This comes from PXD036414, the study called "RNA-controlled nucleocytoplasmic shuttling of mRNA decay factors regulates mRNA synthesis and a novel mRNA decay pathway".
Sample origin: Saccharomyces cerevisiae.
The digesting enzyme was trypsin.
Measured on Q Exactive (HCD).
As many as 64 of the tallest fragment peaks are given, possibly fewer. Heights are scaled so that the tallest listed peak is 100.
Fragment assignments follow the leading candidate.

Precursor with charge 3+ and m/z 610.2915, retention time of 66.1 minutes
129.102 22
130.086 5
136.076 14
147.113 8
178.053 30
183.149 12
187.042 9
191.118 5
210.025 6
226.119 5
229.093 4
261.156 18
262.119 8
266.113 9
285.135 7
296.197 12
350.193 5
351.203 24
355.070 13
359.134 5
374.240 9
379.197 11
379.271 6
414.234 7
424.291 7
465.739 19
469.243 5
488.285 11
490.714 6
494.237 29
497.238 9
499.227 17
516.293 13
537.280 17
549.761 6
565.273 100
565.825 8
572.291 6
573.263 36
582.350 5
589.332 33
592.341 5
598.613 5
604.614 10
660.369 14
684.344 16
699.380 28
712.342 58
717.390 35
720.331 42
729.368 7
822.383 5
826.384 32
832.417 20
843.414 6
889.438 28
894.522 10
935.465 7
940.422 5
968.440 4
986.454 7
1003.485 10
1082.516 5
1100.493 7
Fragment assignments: y1-H2O 129.102; y1-NH3 130.086; imm. Y 136.076; y1 147.113; int NN 229.093; y2 261.156; int FN 262.119; y7-H2O++ 350.193; y3 374.240; y4 488.285; b9-NH3++ 490.714; b4 494.237; b9++ 499.227; a5 537.280; b5 565.273; y5 589.332; precursor-NH3+++ 604.614; y6 660.369; a6 684.344; y7-H2O 699.380; b6 712.342; y7 717.390; b7 826.384; y8 832.417; y9 889.438; b8 940.422; y10-NH3 986.454; y10 1003.485; y11-NH3 1100.493
Candidate: RSSYAFNNGN(+0.98)GATNLNK
Match probability: 99%
Mods: deamidation on N10; Formula: C76H117N25O28; Precursor error: +1.5 ppm; Intensity explained: 61%; Backbone bonds with an ion: 13 of 16; Source protein: Deadenylation-dependent mRNA-decapping factor PAT1 (PAT1, P25644); Position in protein: 455-471; Taxon: Saccharomyces cerevisiae; Neutral mass: 1827.853 Da; Order not fixed by the main ion series: R1-Y4